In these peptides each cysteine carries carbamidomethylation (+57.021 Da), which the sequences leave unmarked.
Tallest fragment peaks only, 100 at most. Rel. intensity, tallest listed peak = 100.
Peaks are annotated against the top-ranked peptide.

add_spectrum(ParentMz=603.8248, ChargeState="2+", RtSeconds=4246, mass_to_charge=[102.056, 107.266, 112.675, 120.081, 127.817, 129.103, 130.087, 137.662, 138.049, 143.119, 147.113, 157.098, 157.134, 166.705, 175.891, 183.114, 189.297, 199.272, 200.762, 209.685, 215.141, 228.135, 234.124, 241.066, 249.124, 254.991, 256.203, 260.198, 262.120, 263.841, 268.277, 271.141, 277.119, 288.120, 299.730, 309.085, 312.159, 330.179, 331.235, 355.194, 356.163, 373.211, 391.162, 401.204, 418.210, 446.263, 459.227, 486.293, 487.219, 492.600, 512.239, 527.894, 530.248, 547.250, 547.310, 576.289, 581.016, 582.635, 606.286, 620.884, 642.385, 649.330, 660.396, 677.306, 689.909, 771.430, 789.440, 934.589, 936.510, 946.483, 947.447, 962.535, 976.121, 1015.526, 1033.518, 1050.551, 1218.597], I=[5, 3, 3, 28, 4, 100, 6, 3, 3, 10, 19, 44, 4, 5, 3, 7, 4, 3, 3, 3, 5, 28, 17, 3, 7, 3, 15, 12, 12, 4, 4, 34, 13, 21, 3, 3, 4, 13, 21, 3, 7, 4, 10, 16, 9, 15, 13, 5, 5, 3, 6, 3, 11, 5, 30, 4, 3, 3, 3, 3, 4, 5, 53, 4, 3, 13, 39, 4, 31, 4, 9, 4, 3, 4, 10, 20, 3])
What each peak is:
  102.06 immonium E
  120.08 immonium F
  129.10 a1
  130.09 y1-NH3
  147.11 y1
  157.10 b1
  215.14 int. LT
  234.12 int. NF-CO
  249.12 int. FE-CO
  260.20 y2
  262.12 int. NF
  271.14 b2
  277.12 int. FE
  288.12 int. TDA
  331.24 y3
  391.16 int. NFE
  401.20 int. LTDA
  418.21 b3
  446.26 y4
  547.25 b4
  547.31 y5
  642.39 y6-H2O
  660.40 y6
  771.43 y7-H2O
  789.44 y7
  936.51 y8
  947.45 b8
  1033.52 y9-NH3
  1050.55 y9
Best candidate: (carb)-LNFELTDALK
Conf.: 99%
Mods: carbamylation on the N-terminus; Formula: C54H87N13O18; Precursor mass error: +4.8 ppm; Intensity explained: 71%; Bonds covered: 9 of 9

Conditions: Biological source: Homo sapiens. Sample details: clinical group: histologically normal; time: adult; material: heart; extract: basic reversed-phase peptide fractionation; method: basic reversed-phase fractionation, LTQ Orbitrap Velos; fraction: 21. Proteolytic enzyme: trypsin. MS2 fragmentation method: HCD.